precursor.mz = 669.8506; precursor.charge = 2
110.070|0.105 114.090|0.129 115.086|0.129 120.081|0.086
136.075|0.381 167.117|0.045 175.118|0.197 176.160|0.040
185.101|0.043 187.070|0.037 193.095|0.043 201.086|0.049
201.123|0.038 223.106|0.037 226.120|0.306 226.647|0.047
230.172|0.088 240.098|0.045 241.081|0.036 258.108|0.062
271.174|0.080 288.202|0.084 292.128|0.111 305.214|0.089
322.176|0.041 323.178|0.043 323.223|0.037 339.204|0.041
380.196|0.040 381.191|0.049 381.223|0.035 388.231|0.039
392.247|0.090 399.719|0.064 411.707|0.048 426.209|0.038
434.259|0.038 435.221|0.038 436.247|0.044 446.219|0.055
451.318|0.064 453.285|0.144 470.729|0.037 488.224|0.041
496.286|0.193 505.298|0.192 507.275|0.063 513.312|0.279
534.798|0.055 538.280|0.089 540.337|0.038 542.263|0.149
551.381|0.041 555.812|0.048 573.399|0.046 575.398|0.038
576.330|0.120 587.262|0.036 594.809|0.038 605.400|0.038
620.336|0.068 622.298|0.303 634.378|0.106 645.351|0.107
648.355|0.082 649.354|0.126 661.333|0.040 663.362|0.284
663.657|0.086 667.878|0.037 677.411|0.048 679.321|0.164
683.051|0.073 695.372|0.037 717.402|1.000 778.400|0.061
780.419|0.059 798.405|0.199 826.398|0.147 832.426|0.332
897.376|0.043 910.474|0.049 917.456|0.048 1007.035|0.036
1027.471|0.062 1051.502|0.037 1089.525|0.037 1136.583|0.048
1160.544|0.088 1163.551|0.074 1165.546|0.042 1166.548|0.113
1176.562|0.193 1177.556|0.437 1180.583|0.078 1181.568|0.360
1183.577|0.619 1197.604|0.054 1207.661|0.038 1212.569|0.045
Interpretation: (tmtpro)-SDDGFPQIR [very high]
Modified residues: a TMTpro tag on the N-terminus; Monoisotopic mass: 1337.6900 Da; Matched intensity: 29%; Order taken from the database: P6-Q7
Fragment matches: 175.118 y1; 288.202 y2; 513.312 y4; 717.402 y6; 832.426 y7; 392.247 b1; 507.275 b2; 622.298 b3; 679.321 b4; 1051.502 b7; 271.174 y2-NH3; 496.286 y4-NH3; 322.176 y5-NH3^2+; 661.333 precursor-NH3^2+; 339.204 int PQI; 120.081 F immonium; 305.214 intact tag

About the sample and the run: The origin of the sample is Homo sapiens. Conditions of this sample: run type: fraction series; material: spinal cord tissue; extract: high-pH reversed-phase peptide fraction; fraction: 54. The digest was prepared with trypsin. The fragmentation method was HCD, and the measurements were made on Orbitrap Astral.